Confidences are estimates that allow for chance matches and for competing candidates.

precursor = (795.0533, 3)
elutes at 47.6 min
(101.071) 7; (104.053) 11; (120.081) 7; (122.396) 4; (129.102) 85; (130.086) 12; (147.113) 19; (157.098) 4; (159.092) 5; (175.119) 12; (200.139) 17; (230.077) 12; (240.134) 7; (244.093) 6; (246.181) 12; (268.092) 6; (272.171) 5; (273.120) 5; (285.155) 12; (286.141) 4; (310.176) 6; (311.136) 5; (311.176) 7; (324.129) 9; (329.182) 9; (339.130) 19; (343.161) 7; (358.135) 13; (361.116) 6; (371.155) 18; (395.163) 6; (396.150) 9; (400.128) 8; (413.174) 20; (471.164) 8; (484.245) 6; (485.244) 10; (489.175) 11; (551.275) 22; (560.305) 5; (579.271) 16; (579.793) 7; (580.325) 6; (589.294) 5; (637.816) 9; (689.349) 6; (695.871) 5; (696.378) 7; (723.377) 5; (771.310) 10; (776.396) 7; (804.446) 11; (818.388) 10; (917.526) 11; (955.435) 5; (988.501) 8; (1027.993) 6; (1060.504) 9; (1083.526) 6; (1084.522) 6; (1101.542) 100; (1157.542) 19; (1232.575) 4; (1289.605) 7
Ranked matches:
#1 AKESWEM(+15.99)N(+0.98)SEEKLEQSTIVK - 45%
#2 AKESWEM(+15.99)NSEEKLEQSTIVK at M+1 - 40%
The 1 Da shift has two readings: isotope or deamidation.
Source protein: Peptidyl-prolyl cis-trans isomerase FKBP4 (FKBP4, Q02790)
Protein positions: 255-274
Protein's organism: Homo sapiens
Measured neutral mass: 2382.138 Da
What each peak is, assuming the first: y1-H2O at 129.10, y1 at 147.11, b2 at 200.14, y2 at 246.18, y1-NH3 at 130.09, y8 at 917.53, immonium M at 104.05, y7 at 804.45, y14-NH3^2 at 818.39, b3 at 329.18, immonium Q at 101.07, y12^2 isotope at 696.38, y12^2 at 695.87, immonium W at 159.09

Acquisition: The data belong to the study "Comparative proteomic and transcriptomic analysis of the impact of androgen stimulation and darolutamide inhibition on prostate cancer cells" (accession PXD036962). Organism of origin: Homo sapiens. Sample details: strain: VCaP; material: prostate cancer cell line. The peptides come from proteins digested with trypsin. Setup: Q Exactive Plus, HCD.